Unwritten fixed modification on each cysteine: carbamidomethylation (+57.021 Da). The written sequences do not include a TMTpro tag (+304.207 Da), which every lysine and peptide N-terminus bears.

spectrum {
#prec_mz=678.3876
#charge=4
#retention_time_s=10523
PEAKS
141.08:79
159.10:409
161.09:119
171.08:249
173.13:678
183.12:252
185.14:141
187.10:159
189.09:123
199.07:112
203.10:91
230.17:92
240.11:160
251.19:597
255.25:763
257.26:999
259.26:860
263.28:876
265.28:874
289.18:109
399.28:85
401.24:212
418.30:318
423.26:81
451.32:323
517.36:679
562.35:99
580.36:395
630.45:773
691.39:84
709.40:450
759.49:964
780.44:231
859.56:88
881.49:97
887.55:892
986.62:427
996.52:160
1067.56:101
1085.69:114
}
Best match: LVLEQVVTSIASVADTAEEK, 99%
Monoisotopic mass: 2709.5297 Da; Cleavages seen: 14 of 19; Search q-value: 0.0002
Peaks accounted for: y1 at 451.32, y2 at 580.36, y3 at 709.40, y4 at 780.44, y5 at 881.49, y6 at 996.52, y7 at 1067.56, b1 at 418.30, b2 at 517.36, b3 at 630.45, b4 at 759.49, b5 at 887.55, b6 at 986.62, b7 at 1085.69, y2-H2O at 562.35, y3-H2O at 691.39, a5 at 859.56, int. TS at 189.09, int. VTSI at 401.24

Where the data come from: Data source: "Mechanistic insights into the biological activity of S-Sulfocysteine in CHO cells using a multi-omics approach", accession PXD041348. Organism of origin: Cricetulus griseus. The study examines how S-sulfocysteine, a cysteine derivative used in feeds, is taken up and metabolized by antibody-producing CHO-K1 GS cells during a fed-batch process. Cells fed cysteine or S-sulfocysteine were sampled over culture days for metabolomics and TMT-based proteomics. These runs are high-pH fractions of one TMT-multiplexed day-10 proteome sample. Conditions of this sample: run type: fraction series; strain: CHO-K1 GS; material: cells; extract: tryptic peptides, high pH reversed-phase fraction; fraction: fraction 3. The digestion used trypsin. For these measurements the instrument was timsTOF Pro.